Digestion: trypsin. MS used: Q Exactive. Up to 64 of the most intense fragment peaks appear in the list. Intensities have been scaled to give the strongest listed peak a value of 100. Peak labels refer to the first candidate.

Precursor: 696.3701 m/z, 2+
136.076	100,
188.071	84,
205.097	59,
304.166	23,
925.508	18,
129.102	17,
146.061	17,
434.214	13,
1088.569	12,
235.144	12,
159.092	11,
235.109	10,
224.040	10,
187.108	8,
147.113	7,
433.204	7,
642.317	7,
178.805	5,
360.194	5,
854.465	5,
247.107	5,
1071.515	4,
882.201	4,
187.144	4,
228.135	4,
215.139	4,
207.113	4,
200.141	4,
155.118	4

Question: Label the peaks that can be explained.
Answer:
y(1) 205.097
y(2) 304.166
b(2) 200.141
b(7) 642.317
b(9) 854.465
b(10) 925.508
b(11) 1088.569
int. AY-CO 207.113
int. AY 235.109
immonium Y 136.076
immonium W 159.092

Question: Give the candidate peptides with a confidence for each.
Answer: AKQAGGEVLAYVW
Reliability: very high, 99%

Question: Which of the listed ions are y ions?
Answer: y1 and y2.

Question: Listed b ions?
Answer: b2, b7, b9, b10 and b11.

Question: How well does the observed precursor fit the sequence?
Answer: The mass error is +0.8 ppm, as the calculated m/z is 696.3695.

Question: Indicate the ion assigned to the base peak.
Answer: m/z: 136.076 | Ion: immonium Y | Description: the immonium ion of tyrosine